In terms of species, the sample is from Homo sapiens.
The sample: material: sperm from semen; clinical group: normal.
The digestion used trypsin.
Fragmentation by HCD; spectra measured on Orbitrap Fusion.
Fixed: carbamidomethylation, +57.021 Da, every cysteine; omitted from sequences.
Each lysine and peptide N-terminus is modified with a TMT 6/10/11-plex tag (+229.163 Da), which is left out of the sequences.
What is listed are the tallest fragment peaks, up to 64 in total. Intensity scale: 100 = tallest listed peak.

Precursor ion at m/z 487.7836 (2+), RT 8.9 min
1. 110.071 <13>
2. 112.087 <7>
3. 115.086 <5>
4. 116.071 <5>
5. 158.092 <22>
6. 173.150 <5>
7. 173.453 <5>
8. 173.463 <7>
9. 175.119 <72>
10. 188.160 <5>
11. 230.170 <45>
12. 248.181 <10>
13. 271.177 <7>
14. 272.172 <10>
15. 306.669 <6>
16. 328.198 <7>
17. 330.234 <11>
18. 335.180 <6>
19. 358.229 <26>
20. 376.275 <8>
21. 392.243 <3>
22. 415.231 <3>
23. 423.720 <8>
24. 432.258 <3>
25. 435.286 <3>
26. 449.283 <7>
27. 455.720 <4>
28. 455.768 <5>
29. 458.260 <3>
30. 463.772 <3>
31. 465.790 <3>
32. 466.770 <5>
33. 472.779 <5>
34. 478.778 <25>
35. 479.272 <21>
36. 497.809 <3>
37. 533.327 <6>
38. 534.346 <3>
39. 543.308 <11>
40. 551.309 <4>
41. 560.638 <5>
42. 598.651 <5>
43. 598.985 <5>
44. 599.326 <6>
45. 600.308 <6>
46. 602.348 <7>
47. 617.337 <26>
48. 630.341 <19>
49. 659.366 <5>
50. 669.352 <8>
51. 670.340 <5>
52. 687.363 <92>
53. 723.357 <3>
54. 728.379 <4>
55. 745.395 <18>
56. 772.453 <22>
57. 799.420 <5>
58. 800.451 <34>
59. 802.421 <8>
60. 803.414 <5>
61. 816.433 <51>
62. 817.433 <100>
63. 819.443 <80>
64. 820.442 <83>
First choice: QQGSGLR (very strong, 98%)
Theoretical neutral mass: 973.5508 Da
Intensity explained: 48%
Bond coverage: 5 of 6
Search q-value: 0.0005
Species: Homo sapiens
Residues whose order the peaks leave open: Q2-G3
Matched peaks:
1. 110.071 <13> [unknown]
2. 112.087 <7> [imm. R-NH3]
3. 115.086 <5> [unknown]
4. 116.071 <5> [unknown]
5. 158.092 <22> [y1-NH3]
6. 173.150 <5> [unknown]
7. 173.453 <5> [unknown]
8. 173.463 <7> [unknown]
9. 175.119 <72> [y1]
10. 188.160 <5> [unknown]
11. 230.170 <45> [intact tag]
12. 248.181 <10> [unknown]
13. 271.177 <7> [y2-NH3]
14. 272.172 <10> [unknown]
15. 306.669 <6> [unknown]
16. 328.198 <7> [y3-NH3]
17. 330.234 <11> [a1]
18. 335.180 <6> [unknown]
19. 358.229 <26> [b1]
20. 376.275 <8> [unknown]
21. 392.243 <3> [unknown]
22. 415.231 <3> [y4-NH3]
23. 423.720 <8> [unknown]
24. 432.258 <3> [y4]
25. 435.286 <3> [unknown]
26. 449.283 <7> [unknown]
27. 455.720 <4> [unknown]
28. 455.768 <5> [unknown]
29. 458.260 <3> [unknown]
30. 463.772 <3> [unknown]
31. 465.790 <3> [unknown]
32. 466.770 <5> [unknown]
33. 472.779 <5> [unknown]
34. 478.778 <25> [precursor-H2O++]
35. 479.272 <21> [precursor-NH3++]
36. 497.809 <3> [unknown]
37. 533.327 <6> [unknown]
38. 534.346 <3> [unknown]
39. 543.308 <11> [b3]
40. 551.309 <4> [unknown]
41. 560.638 <5> [unknown]
42. 598.651 <5> [unknown]
43. 598.985 <5> [unknown]
44. 599.326 <6> [y6-H2O]
45. 600.308 <6> [y6-NH3]
46. 602.348 <7> [a4]
47. 617.337 <26> [y6]
48. 630.341 <19> [b4]
49. 659.366 <5> [a5]
50. 669.352 <8> [b5-H2O]
51. 670.340 <5> [b5-NH3]
52. 687.363 <92> [b5]
53. 723.357 <3> [unknown]
54. 728.379 <4> [unknown]
55. 745.395 <18> [unknown]
56. 772.453 <22> [a6]
57. 799.420 <5> [unknown]
58. 800.451 <34> [b6]
59. 802.421 <8> [unknown]
60. 803.414 <5> [unknown]
61. 816.433 <51> [unknown]
62. 817.433 <100> [unknown]
63. 819.443 <80> [unknown]
64. 820.442 <83> [unknown]